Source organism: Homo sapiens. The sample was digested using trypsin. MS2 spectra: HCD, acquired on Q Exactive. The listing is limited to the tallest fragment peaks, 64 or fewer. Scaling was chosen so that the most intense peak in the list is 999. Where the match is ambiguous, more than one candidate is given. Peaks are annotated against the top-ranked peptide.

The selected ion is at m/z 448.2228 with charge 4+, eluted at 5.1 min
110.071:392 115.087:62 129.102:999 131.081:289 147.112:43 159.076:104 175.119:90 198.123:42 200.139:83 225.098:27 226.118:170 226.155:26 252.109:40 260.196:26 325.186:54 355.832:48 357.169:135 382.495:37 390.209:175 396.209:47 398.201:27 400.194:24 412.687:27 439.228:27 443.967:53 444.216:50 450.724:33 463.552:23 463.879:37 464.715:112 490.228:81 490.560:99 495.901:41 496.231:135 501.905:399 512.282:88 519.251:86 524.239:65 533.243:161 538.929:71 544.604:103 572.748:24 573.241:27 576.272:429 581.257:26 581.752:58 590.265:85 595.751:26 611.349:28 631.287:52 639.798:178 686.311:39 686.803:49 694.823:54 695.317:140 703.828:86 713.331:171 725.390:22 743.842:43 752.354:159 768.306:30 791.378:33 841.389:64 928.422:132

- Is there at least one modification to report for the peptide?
  Negative.

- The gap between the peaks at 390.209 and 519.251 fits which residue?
  The peaks are 129.042 apart, matching glutamate (E) with residue mass 129.043.

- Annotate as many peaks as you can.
  y1 (175.119); y3 (390.209); y4 (519.251); y5 (576.272); y6 (713.331); y6++ (357.169); y7 (841.389); y8 (928.422); y8++ (464.715); y9++ (533.243); y9+++ (355.832); y10++ (590.265); y11++ (639.798); y12++ (703.828); y13++ (752.354); y13+++ (501.905); y14+++ (544.604); b2 (159.076); b5 (512.282); b6 (611.349); b7 (725.390); y6-H2O (695.317); y7-NH3++ (412.687); y9-H2O++ (524.239); y10-H2O++ (581.257); y10-NH3++ (581.752); y11-NH3++ (631.287); y12-H2O++ (694.823); y13-NH3++ (743.842); a2 (131.081); prec-NH3++++ (443.967); int(PQ-CO) (198.123); int(AK) (200.139); int(HS) (225.098); int(PQ) (226.118); int(KP) (226.155); int(NH) (252.109); int(PQV) (325.186); int(PQVN) (439.228); immonium H (110.071); prec-NH3++++ 13C (444.216)

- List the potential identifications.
  SAKPQVNHSQHGESQR (prob. 99%)

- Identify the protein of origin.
  Caprin-2 (CAPRIN2, Q6IMN6), residues 84 to 99.

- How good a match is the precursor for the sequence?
  Theoretical m/z = 448.2227, thus error = +0.3 ppm.

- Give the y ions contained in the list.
  y1, y3, y4, y5, y6, y7, y8, y9, y10, y11, y12, y13 and y14.